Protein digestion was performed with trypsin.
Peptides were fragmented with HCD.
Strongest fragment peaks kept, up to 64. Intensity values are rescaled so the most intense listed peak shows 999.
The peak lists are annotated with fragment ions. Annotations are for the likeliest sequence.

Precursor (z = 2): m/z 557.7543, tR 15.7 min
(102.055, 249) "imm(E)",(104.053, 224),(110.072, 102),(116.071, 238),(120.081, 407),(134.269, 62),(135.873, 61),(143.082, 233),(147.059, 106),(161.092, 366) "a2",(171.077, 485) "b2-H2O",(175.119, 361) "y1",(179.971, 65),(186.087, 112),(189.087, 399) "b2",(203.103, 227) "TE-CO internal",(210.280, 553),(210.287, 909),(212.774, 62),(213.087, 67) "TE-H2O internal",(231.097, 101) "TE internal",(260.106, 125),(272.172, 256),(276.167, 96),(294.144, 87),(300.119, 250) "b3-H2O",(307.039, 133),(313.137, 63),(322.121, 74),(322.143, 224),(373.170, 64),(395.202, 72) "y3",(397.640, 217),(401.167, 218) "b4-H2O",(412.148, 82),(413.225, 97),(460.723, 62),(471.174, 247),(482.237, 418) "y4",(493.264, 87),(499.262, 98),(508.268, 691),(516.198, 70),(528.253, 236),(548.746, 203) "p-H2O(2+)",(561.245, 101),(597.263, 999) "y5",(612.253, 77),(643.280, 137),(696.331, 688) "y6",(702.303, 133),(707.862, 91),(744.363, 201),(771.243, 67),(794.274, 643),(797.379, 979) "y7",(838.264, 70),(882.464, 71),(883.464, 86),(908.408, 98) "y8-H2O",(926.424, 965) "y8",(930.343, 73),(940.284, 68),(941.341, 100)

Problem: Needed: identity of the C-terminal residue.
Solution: R, arginine.

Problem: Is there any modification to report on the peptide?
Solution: None to report.

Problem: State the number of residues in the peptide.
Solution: It contains 10 residues.

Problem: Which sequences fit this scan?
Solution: STETVDSGYR (high, 99%)